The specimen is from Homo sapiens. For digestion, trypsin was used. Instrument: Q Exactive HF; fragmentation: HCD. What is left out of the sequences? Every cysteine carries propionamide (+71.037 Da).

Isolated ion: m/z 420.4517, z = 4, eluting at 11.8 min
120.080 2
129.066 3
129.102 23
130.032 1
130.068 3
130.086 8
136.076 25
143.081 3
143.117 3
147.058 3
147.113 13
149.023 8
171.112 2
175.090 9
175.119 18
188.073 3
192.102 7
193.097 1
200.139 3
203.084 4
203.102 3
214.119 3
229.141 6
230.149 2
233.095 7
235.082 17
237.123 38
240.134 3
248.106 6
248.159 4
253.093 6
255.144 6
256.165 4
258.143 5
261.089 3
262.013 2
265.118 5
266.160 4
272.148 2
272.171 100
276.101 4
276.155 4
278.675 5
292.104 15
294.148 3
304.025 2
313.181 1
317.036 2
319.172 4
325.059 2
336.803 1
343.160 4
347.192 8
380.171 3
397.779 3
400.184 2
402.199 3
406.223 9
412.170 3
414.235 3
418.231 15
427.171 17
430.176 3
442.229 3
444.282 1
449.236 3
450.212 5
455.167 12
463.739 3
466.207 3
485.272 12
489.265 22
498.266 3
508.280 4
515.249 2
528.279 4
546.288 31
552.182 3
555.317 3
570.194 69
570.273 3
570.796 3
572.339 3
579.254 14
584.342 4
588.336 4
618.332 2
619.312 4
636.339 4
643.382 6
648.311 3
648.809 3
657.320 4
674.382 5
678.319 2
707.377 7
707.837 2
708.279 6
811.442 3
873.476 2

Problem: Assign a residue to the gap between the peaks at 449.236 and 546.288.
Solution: Taking the difference yields 97.052, in agreement with proline (P), residue mass 97.053.

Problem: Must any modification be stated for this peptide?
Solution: No, none.

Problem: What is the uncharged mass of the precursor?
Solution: Applying (m/z − 1.00728) × 4 yields 1677.778 Da.

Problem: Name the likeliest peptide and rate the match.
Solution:
- TYTCNVDHKPSNTK | 0.99

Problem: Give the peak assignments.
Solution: y1-H2O at 129.102 | y1-NH3 at 130.086 | Imm-Y at 136.076 | y1 at 147.113 | y2-H2O at 230.149 | a2 at 237.123 | y2 at 248.159 | b2 at 265.118 | internal-PSNT at 400.184 | y7++ at 406.223 | y4 at 449.236 | y8++ at 463.739 | internal-NVDH at 466.207 | y5-H2O at 528.279 | y5 at 546.288 | y11-H2O++ at 648.311 | y11-NH3++ at 648.809 | y11++ at 657.320 | y6 at 674.382 | y12++ at 707.837 | y7 at 811.442

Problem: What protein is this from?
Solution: Immunoglobulin heavy constant gamma 2 (IGHG2, P01859), residues 80 to 93 (not unique: other genes encoding it, 1).

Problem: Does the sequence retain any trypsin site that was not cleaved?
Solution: No missed sites.

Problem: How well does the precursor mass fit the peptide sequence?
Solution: The error is -0.2 ppm, given a calculated m/z of 420.4518.

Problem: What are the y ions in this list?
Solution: y1, y2, y4, y5, y6, y7, y8, y11 and y12.